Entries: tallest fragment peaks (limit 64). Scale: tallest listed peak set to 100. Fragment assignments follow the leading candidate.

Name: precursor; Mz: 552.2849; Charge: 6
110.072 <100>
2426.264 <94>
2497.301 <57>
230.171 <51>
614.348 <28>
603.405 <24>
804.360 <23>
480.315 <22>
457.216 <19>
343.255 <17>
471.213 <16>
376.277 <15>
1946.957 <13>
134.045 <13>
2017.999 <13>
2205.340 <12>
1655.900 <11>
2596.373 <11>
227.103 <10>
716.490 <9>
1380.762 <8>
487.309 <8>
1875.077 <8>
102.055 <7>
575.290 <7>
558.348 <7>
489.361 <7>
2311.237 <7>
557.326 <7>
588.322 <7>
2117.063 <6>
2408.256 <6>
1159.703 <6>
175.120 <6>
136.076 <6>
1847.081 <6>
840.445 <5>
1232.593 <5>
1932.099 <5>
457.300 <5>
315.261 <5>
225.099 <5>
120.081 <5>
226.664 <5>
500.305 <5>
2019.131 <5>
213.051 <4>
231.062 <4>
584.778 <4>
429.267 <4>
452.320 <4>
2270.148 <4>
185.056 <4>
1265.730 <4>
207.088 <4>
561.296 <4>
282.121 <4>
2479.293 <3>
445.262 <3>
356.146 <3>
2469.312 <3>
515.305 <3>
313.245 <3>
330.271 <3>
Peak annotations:
mz,ion
134.045,y1 +D
343.255,b1 +(+229.16)-L
480.315,b2 +H
1265.730,b7
1380.762,b8 +D
1875.077,b10 +K(+229.16)H
1932.099,b11 +G
2019.131,b12 +S
2311.237,b14 +YE
2426.264,b15 +D
2497.301,b16 +A
2596.373,b17 +V
231.062,y2-17
2408.256,b15-18
2479.293,b16-18
315.261,a1
452.320,a2
1847.081,a10
2469.312,a16
207.088,internal HS-18
225.099,internal HS
227.103,internal PE
282.121,internal HGS
588.322,internal K(+229.16)DD
102.055,imm E
110.072,imm H
136.076,imm Y
230.171,cleaved tag
What it could be:
* (+229.16)-LHPESK(+229.16)DDK(+229.16)HGSYEDAVHSGALND (confidence 99%)
Modifications: a TMT 6/10/11-plex tag on the N-terminus, a TMT 6/10/11-plex tag on K6 and a TMT 6/10/11-plex tag on K9 | Molecular formula: C134[13C]12H225N36[15N]3O48 | Mass error: -0.6 ppm | Intensity explained: 61% | Bonds covered: 12 of 23 | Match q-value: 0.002

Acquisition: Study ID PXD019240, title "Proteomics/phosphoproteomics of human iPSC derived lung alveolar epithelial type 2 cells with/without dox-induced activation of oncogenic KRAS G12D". The material is from Homo sapiens. Sample conditions: strain: iPSC line with NKX2-1 GFP and SFTPC tdTomato reporters; material: iPSC-derived alveolar epithelial type 2 cells; genotype: doxycycline-inducible KRAS G12D in AAVS1; extract: whole proteome; tmt mix: doxycycline vs vehicle. Digestion protease: trypsin. Data were collected on Q Exactive HF-X. The software merged each recognised isotope cluster into one peak at charge 1.